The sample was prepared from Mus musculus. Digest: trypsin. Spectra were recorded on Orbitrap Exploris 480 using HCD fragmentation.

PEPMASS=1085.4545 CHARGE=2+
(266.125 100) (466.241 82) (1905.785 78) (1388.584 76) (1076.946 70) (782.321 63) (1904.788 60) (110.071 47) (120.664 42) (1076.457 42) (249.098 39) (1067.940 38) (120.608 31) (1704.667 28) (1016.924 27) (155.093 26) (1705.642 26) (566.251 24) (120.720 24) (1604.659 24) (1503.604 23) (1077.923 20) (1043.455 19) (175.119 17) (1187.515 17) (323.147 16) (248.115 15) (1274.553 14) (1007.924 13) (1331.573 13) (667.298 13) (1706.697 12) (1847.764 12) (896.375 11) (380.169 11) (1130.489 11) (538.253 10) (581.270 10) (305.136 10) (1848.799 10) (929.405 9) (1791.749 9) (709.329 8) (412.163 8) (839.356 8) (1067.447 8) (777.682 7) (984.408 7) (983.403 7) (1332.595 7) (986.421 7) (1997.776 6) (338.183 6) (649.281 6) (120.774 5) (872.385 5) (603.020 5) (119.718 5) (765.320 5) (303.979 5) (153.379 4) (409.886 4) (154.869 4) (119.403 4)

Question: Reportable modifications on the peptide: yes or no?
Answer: No, none.

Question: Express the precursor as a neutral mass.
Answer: A neutral mass of 2168.894 Da follows from (m/z − 1.00728) × 2.

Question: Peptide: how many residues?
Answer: Peptide length = 22 residues.

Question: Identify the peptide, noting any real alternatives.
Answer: HQGGWTDGGSGSGGGYQDGAYR
Confidence in the match: 99%

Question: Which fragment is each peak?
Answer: y1 175.12, y2 338.18, y4 466.24, y5 581.27, y6 709.33, y7 872.39, y8 929.41, y9 986.42, y10 1043.46, y11 1130.49, y12 1187.52, y13 1274.55, y14 1331.57, y15 1388.58, y16 1503.60, y17 1604.66, y19 1847.76, y20 1904.79, y21++ 1016.92, b2 266.13, b3 323.15, b4 380.17, b5 566.25, b6 667.30, b7 782.32, b8 839.36, b9 896.38, b10 983.40, b18 1704.67, y21-H2O++ 1007.92, b2-H2O 248.12, b2-NH3 249.10, b3-H2O 305.14, b6-H2O 649.28, a5 538.25, precursor-H2O++ 1076.46, precursor-NH3++ 1076.95, immonium H 110.07, b10 isotope 984.41, y20 isotope 1905.79